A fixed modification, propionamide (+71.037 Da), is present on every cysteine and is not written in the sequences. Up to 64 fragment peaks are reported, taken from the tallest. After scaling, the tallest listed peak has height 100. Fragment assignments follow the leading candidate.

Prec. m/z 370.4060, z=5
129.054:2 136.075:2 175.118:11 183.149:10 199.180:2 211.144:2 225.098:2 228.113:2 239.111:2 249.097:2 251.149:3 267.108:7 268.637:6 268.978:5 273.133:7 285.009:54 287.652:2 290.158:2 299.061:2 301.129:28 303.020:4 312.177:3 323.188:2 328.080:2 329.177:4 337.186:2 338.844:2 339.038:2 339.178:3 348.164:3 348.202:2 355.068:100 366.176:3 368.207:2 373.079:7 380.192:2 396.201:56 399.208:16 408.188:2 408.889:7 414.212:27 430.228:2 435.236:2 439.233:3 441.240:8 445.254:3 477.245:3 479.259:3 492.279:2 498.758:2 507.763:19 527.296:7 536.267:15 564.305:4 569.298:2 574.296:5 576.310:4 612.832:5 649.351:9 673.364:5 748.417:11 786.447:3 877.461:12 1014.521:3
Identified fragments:
mz,ion
175.118,y1+ +R
312.177,y2+ +H
399.208,y3+ +S
536.267,y4+ +H
268.637,y4++
649.351,y5+ +I
748.417,y6+ +V
877.461,y7+ +E
439.233,y7++
1014.521,y8+ +H
507.763,y8++
338.844,y8+++
564.305,y9++ +I
612.832,y10++ +P
408.889,y10+++
441.240,y11+++ +P
301.129,b2+ +HY
414.212,b3+ +L
527.296,b4+ +L
430.228,y7-H2O++
498.758,y8-H2O++
396.201,b3-H2O+
273.133,a2+
183.149,int LP-CO
211.144,int LP
225.098,int HS
239.111,int HE-CO
249.097,int HE-H2O
251.149,int IH
267.108,int HE
348.164,int HEV-H2O
348.202,int PIH
366.176,int HEV
380.192,int IHE
445.254,int PPIH
477.245,int PIHE
479.259,int IHEV
574.296,int PPIHE
576.310,int PIHEV
673.364,int PPIHEV
136.075,imm. Y
339.178,y8+++ M+1
Interpretation: HYLLPPIHEVIHSHR
Match probability: 0.99
Lower-ranked matches: n/a
Formula: C86H130N26O20; Calculated monoisotopic mass: 1846.9955 Da; Intensity explained: 62%; Source protein: Hyaluronan and proteoglycan link protein 2 (HAPLN2, Q9GZV7); Cleavage: one end was not made by the enzyme

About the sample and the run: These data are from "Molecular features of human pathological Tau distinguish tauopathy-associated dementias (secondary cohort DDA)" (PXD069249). The biological material was derived from Homo sapiens. Sample details: material: brain tissue, Brodmann area 39; extract: sarkosyl-insoluble fraction; clinical group: corticobasal degeneration. Enzyme used for proteolysis: trypsin. MS2 spectra: HCD, acquired on Q Exactive HF.